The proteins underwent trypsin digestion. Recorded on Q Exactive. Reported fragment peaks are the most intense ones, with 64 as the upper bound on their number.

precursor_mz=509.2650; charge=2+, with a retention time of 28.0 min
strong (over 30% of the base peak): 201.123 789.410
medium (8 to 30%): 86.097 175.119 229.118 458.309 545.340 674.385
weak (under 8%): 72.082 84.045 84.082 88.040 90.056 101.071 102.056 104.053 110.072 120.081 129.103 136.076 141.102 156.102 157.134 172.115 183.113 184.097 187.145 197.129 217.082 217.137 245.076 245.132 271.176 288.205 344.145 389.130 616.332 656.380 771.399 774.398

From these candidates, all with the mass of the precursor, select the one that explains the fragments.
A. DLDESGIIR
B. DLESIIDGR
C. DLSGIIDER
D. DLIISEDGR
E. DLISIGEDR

Result: A, DLDESGIIR. Match counts for b and y ions: 8 for A, 3 for B, 3 for C, 3 for D and 3 for E.

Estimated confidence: 99%
Fragment annotation: 84.045 -> imm E-H2O, 86.097 -> imm L/I, 88.040 -> a1, 102.056 -> imm E, 175.119 -> y1, 201.123 -> a2, 217.082 -> int. ES, 229.118 -> b2, 245.076 -> int. DE, 271.176 -> y2-NH3, 288.205 -> y2, 344.145 -> b3, 389.130 -> int. DESG, 458.309 -> y4, 545.340 -> y5, 674.385 -> y6, 771.399 -> y7-H2O, 789.410 -> y7